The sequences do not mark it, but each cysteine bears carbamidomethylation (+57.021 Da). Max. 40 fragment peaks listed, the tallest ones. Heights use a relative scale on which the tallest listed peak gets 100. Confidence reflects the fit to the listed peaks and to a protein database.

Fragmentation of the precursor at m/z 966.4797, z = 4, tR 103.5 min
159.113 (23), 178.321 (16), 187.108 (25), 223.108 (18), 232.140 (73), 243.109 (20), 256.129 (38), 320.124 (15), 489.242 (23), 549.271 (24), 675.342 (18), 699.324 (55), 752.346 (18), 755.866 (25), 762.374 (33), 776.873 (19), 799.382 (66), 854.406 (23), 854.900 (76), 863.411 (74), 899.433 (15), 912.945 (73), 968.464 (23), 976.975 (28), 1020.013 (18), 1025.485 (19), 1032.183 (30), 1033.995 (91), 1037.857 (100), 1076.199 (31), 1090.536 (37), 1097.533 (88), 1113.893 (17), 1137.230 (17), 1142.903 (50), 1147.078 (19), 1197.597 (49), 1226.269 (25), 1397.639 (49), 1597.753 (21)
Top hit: VSSYSIDPQNHQLTLINQVQSLGNEPTHSSVAADGR, 0.99
PTMs: none
Molecular formula: C163H260N50O59
Precursor error: +0.4 ppm
Bonds covered: 21 of 35
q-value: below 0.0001
Order not shown by the fragments: V1-S2, S3-Y4, P8-L13, G23-E25, P26-T27, S30-V31, A32-D34, G35-R36
Labelled peaks:
y29(3+) 1037.857
y20(2+) 1033.995
y11 1097.533
y17-17(2+) 854.900
y17(2+) 863.411
y18(2+) 912.945
y2 232.140
y16(2+) 799.382
y14(2+) 699.324
y32(3+) 1142.903
y23(2+) 1197.597
y14 1397.639
b3-18 256.129
y21(2+) 1090.536
y8 762.374
y30(3+) 1076.199
y19(2+) 976.975
b2 187.108
y15(2+) 755.866
y34(3+) 1226.269
y11(2+) 549.271
y5 489.242
y17-18(2+) 854.406
a2 159.113
y19-17(2+) 968.464
y16 1597.753
QN internal 243.109
y20-17(2+) 1025.485
b14-18(2+) 776.873
y22(2+) 1147.078
y7 675.342
b18(2+) 1020.013
b7 752.346
y31(3+) 1113.893
y9 899.433

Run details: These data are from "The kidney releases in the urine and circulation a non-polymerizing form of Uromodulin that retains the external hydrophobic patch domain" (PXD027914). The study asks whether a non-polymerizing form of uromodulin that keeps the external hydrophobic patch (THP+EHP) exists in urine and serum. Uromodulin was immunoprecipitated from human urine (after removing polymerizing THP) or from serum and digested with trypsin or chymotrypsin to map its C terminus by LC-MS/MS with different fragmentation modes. Sample details: organism: Homo sapiens; method: Orbitrap Fusion Lumos, trypsin digest, EThcD. The proteins were cleaved with trypsin. Fragmented by HCD.